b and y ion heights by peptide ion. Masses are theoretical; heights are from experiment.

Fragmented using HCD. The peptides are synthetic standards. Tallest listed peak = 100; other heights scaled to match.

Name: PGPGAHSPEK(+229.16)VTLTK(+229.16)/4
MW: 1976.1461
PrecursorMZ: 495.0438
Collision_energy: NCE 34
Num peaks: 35
155.081 32 b2+
239.165 4 y2++
259.130 41 b6++
295.707 2 y3++
302.646 29 b7++
309.156 2 b4+
376.276 26 y1+
380.193 18 b5+
396.551 11 b10+++
415.693 3 b9++
429.573 12 b11+++
458.630 12 y8+++
463.256 6 b12+++
477.323 61 y2+
487.641 2 y9+++
500.951 2 b13+++
517.252 10 b6+
533.327 10 y10+++
557.006 3 y11+++
574.394 17 y6++
576.014 4 y12+++
590.407 32 y3+
594.322 8 b10++
604.284 6 b7+
608.365 51 y13+++
627.372 76 y14+++
638.916 9 y7++
643.856 5 b11++
687.442 100 y8++
691.455 25 y4+
694.380 4 b12++
730.958 29 y9++
790.524 5 y5+
799.488 5 y10++
863.517 3 y12++

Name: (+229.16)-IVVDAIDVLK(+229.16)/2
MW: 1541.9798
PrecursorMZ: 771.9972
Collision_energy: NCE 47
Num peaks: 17
343.254 100 b1+
376.276 44 y1+
442.323 58 b2+
489.360 23 y2+
541.391 13 b3+
588.428 19 y3+
656.418 60 b4+
703.455 9 y4+
727.455 17 b5+
816.539 3 y5+
840.539 5 b6+
887.576 4 y6+
955.566 18 b7+
1002.603 2 y7+
1054.635 2 b8+
1101.672 1 y8+
1200.740 1 y9+

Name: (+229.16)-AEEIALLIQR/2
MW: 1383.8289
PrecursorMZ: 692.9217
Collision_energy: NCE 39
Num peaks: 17
175.119 82 y1+
301.207 33 b1+
303.178 14 y2+
416.262 9 y3+
430.250 29 b2+
529.346 9 y4+
559.292 52 b3+
642.430 9 y5+
672.377 44 b4+
713.467 18 y6+
743.414 100 b5+
826.551 19 y7+
856.498 89 b6+
955.594 18 y8+
969.582 40 b7+
1082.666 6 b8+
1084.636 20 y9+